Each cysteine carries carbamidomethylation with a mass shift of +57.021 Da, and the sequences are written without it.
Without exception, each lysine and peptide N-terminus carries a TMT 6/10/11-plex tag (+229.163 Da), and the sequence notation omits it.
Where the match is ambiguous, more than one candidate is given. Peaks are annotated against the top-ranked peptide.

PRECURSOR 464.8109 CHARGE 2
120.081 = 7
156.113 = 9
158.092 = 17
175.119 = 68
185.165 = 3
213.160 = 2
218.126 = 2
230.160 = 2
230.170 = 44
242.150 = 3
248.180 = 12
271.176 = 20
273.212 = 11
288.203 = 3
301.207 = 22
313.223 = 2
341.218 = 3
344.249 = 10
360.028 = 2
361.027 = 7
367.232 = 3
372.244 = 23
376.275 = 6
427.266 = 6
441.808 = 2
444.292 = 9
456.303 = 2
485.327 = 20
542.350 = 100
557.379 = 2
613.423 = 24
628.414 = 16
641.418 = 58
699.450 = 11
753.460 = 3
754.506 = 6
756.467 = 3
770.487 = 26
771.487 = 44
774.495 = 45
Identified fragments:
175.119: y1 +R
288.203: y2 +L
444.292: y4 +GV
557.379: y5 +L
628.414: y6 +A
301.207: b1 +A
372.244: b2 +A
485.327: b3 +L
542.350: b4 +G
641.418: b5 +V
754.506: b6 +L
158.092: y1-NH3
271.176: y2-NH3
427.266: y4-NH3
273.212: a1
344.249: a2
613.423: a5
185.165: int. VL-CO
213.160: int. VL
242.150: int. ALG
341.218: int. ALGV
230.170: cleaved tag
Candidate peptides:
- AALGVLR (99%)
Monoisotopic mass: 927.6068 Da
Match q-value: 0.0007
Protein's organism: Homo sapiens
Measured neutral mass: 927.607 Da
Order not shown by the fragments: none

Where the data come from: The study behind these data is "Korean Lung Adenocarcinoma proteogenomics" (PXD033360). The sample was sourced from Homo sapiens. Sample conditions: material: lung tissue; clinical group: never-smoker lung adenocarcinoma without EGFR or ALK alteration; extract: tryptic peptides, high-pH reversed-phase fraction, global proteome; fraction: 16. Proteolysis was carried out with trypsin. How were the spectra acquired? On Q Exactive, using HCD.